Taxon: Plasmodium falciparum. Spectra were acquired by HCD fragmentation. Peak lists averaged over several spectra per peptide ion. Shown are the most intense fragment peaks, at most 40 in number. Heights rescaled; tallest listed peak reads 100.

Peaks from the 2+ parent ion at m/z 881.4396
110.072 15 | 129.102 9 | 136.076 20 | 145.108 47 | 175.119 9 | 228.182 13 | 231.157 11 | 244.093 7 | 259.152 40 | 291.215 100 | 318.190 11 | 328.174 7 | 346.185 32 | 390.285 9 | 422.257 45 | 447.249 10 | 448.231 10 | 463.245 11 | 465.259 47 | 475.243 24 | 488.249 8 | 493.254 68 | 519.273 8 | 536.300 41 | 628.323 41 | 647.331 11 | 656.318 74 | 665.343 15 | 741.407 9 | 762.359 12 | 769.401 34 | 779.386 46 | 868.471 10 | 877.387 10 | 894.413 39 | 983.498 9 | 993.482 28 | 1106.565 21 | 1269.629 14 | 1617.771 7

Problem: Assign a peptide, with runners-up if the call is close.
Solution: (itraq4)-NSFYLVDNENMK(itraq4)
Match confidence: 0.99

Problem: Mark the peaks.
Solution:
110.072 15 [n/a] | 129.102 9 [n/a] | 136.076 20 [immonium Y] | 145.108 47 [whole tag] | 175.119 9 [n/a] | 228.182 13 [n/a] | 231.157 11 [a1] | 244.093 7 [int(NE)] | 259.152 40 [b1] | 291.215 100 [y1] | 318.190 11 [a2] | 328.174 7 [b2-H2O] | 346.185 32 [b2] | 390.285 9 [n/a] | 422.257 45 [y2] | 447.249 10 [n/a] | 448.231 10 [n/a] | 463.245 11 [n/a] | 465.259 47 [a3] | 475.243 24 [b3-H2O] | 488.249 8 [n/a] | 493.254 68 [b3] | 519.273 8 [y3-NH3] | 536.300 41 [y3] | 628.323 41 [a4] | 647.331 11 [y4-H2O] | 656.318 74 [b4] | 665.343 15 [y4] | 741.407 9 [a5] | 762.359 12 [y5-NH3] | 769.401 34 [b5] | 779.386 46 [y5] | 868.471 10 [b6] | 877.387 10 [y6-NH3] | 894.413 39 [y6] | 983.498 9 [b7] | 993.482 28 [y7] | 1106.565 21 [y8] | 1269.629 14 [y9] | 1617.771 7 [n/a]

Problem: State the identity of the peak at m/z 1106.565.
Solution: Peak m/z 1106.565 -> y8: the last 8 residues (LVDNENMK), charge 1+.

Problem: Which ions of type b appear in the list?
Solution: b1, b2, b3, b4, b5, b6 and b7.

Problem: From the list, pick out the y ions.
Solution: y1, y2, y3, y4, y5, y6, y7, y8 and y9.